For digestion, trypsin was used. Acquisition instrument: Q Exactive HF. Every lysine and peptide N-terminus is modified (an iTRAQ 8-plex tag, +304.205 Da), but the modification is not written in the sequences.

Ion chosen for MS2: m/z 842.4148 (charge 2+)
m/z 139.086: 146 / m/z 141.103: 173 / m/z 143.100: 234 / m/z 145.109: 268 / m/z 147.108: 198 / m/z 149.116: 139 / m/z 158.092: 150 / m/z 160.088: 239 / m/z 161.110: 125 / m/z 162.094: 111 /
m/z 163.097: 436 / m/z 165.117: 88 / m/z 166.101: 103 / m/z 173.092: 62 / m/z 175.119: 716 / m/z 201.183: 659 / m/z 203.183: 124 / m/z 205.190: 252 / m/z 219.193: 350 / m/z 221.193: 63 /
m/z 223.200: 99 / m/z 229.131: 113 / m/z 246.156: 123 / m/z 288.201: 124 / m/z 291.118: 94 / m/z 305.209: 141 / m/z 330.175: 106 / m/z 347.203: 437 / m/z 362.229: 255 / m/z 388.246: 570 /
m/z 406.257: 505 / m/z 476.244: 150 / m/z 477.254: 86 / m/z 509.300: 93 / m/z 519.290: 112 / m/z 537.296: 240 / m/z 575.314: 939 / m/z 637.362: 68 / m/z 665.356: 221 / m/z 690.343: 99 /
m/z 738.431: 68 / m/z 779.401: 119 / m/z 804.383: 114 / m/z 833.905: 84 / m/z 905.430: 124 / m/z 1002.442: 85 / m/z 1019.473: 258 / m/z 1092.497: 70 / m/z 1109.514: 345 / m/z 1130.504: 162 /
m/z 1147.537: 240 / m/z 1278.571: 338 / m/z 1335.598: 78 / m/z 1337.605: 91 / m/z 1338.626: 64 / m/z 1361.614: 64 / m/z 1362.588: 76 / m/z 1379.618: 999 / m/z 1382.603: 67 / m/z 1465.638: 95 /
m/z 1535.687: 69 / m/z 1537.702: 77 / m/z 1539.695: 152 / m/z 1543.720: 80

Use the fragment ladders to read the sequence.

The precursor ion at m/z 842.4148 carries charge 2+, so its neutral mass is 1682.815 Da.

From a start of water plus a proton (19.018), the y ions read from the C-terminal end:
y1 175.119: +156.101 = R
y2 246.156: +71.037 = A
y3 347.203: +101.047 = T
y4 476.244: +129.041 = E
y5 575.314: +99.070 = V
y6 690.343: +115.029 = D
y7 804.383: +114.040 = N
y8 905.430: +101.047 = T
y9 1019.473: +114.043 = N
y10 1147.537: +128.064 = Q
y11 1278.571: +131.034 = M
Final y -> MH+: 405.25 = T with the terminal +304.21

Stepping through the b ions from the N-terminus, beginning from a proton (1.007):
b1 406.257: +405.250 = T with the terminal +304.21
b2 537.296: +131.039 = M
b3 665.356: +128.060 = Q
b4 779.401: +114.045 = N
b 1109.514: +330.113 = an unassigned stretch

Result: TMQNTNDVETAR, 1682.820 Da (calculated).

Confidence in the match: 99%
Identified fragments: 158.092: y1-NH3, 173.092: int TA, 175.119: y1, 229.131: y2-NH3, 246.156: y2, 330.175: y3-NH3, 347.203: y3, 406.257: b1, 476.244: y4, 509.300: a2, 519.290: b2-H2O, 537.296: b2, 575.314: y5, 637.362: a3, 665.356: b3, 690.343: y6, 779.401: b4, 804.383: y7, 833.905: p-NH3(2+), 905.430: y8, 1002.442: y9-NH3, 1019.473: y9, 1092.497: b7-NH3, 1109.514: b7, 1130.504: y10-NH3, 1147.537: y10, 1278.571: y11